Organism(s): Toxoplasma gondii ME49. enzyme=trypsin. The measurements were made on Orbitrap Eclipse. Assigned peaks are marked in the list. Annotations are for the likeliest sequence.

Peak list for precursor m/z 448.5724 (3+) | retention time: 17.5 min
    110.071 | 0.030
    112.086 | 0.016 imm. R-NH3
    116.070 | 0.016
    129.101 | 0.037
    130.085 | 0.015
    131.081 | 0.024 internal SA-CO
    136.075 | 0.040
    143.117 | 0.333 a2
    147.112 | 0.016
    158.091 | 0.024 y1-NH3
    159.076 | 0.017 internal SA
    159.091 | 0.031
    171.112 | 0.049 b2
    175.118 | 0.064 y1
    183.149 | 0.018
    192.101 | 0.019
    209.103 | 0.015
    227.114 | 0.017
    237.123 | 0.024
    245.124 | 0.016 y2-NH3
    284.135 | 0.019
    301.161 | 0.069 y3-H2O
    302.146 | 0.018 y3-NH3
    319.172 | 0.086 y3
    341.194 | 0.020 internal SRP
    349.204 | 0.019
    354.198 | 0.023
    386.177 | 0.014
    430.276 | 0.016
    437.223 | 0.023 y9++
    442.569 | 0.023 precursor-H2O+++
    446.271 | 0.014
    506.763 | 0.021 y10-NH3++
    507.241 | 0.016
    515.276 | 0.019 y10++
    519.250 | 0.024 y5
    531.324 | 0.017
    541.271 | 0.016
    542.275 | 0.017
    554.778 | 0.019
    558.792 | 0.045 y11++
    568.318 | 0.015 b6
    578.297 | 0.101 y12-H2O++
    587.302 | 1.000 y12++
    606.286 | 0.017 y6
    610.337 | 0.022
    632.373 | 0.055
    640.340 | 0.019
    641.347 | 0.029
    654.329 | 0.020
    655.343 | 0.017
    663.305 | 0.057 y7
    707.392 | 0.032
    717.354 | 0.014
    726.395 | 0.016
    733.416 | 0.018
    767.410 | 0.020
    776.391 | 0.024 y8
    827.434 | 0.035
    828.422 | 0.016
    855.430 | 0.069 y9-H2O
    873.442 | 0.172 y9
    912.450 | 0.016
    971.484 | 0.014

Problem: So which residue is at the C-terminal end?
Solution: Arginine (R).

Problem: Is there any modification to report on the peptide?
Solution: No, nothing to report.

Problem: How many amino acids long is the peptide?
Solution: The peptide is 14 residues long.

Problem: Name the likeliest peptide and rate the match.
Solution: GLGSRPLGSAEGSR, probability 0.99
Apparently also in the isolation window: YTTTAIAR [z=2] - y4 430.276, y5 531.324, y6 632.373, y7 733.416